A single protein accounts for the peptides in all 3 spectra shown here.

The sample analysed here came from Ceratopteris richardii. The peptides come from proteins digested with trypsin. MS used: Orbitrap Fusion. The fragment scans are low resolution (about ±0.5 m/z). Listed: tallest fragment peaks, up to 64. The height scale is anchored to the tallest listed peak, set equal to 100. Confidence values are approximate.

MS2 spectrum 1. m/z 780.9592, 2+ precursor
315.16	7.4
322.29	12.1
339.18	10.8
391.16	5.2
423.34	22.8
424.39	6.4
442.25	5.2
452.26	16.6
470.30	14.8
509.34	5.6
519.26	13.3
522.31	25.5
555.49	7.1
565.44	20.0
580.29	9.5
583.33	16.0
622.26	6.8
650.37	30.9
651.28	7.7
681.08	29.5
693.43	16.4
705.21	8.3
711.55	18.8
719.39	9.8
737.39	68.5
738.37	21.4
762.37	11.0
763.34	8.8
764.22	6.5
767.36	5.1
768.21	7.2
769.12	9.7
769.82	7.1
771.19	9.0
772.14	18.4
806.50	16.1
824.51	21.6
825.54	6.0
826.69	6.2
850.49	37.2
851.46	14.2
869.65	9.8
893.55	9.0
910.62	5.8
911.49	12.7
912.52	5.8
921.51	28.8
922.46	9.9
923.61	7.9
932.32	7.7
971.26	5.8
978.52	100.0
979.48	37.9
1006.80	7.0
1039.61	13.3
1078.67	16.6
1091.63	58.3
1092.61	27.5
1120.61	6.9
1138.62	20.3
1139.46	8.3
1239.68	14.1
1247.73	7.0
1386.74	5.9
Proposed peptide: LSLGVLGAISQVTFR, probability 0.99
Ions assigned: 322.29 (y2) | 423.34 (y3) | 424.39 (y3 isotope) | 442.25 (a5) | 452.26 (b5-H2O) | 470.30 (b5) | 522.31 (y4) | 555.49 (a6) | 565.44 (b6-H2O) | 583.33 (b6) | 622.26 (b7-H2O) | 650.37 (y5) | 651.28 (y5 isotope) | 681.08 (y13^2+) | 693.43 (b8-H2O) | 711.55 (b8) | 719.39 (y6-H2O) | 737.39 (y6) | 738.37 (y6 isotope) | 772.14 (parent-H2O^2+) | 806.50 (b9-H2O) | 824.51 (b9) | 825.54 (b9 isotope) | 850.49 (y7) | 851.46 (y7 isotope) | 893.55 (b10-H2O) | 911.49 (b10) | 912.52 (b10 isotope) | 921.51 (y8) | 922.46 (y8 isotope) | 978.52 (y9) | 979.48 (y9 isotope) | 1039.61 (b11) | 1091.63 (y10) | 1092.61 (y10 isotope) | 1120.61 (b12-H2O) | 1138.62 (b12) | 1139.46 (b12 isotope) | 1239.68 (b13) | 1247.73 (y12) | 1386.74 (b14)

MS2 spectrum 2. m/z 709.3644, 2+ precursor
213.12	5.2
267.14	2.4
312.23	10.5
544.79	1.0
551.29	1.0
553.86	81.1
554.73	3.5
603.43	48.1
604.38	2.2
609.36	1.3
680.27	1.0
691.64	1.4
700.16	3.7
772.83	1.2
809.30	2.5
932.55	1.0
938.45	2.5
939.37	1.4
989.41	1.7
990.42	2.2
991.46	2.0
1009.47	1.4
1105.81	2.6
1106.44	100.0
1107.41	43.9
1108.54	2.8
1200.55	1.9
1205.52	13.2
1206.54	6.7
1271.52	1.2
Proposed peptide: LVVPAEEEEGFAK, probability 0.99
Ions assigned: 213.12 (b2) | 312.23 (b3) | 551.29 (y5) | 553.86 (y10^2+) | 603.43 (y11^2+) | 609.36 (b6) | 809.30 (y7) | 938.45 (y8) | 939.37 (y8 isotope) | 1106.44 (y10) | 1107.41 (y10 isotope) | 1200.55 (b11) | 1205.52 (y11) | 1206.54 (y11 isotope) | 1271.52 (b12)

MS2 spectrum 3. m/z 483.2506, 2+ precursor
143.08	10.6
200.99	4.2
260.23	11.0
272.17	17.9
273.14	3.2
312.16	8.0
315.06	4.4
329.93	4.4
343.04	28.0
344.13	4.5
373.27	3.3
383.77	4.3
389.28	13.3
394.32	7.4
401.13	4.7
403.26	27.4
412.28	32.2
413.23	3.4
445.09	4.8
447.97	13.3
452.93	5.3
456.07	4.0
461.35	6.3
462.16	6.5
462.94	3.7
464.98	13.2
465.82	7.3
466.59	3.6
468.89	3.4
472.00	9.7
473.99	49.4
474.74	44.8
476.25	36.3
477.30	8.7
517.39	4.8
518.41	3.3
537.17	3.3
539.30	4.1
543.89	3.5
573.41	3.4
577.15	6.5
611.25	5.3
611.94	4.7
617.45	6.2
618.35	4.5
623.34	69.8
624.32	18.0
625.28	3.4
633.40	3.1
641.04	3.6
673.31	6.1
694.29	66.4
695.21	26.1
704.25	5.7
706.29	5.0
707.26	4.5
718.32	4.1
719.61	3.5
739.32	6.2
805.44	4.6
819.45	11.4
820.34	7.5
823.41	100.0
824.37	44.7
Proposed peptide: AAEAFSELK, probability 0.99
Ions assigned: 143.08 (b2) | 260.23 (y2) | 272.17 (b3) | 312.16 (y5^2+) | 343.04 (b4) | 389.28 (y3) | 403.26 (y7-H2O^2+) | 412.28 (y7^2+) | 447.97 (y8^2+) | 473.99 (parent-H2O^2+) | 476.25 (y4) | 477.30 (y4 isotope) | 623.34 (y5) | 624.32 (y5 isotope) | 694.29 (y6) | 695.21 (y6 isotope) | 706.29 (b7) | 805.44 (y7-H2O) | 819.45 (b8) | 820.34 (b8 isotope) | 823.41 (y7) | 824.37 (y7 isotope)

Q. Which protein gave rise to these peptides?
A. FAD-binding PCMH-type domain-containing protein (KP509_31G007000, A0A8T2QVE2).

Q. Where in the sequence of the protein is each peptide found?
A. LVVPAEEEEGFAK (189-201), LSLGVLGAISQVTFR (217-231), AAEAFSELK (442-450).

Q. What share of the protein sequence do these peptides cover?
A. Coverage 6% (37/626 residues).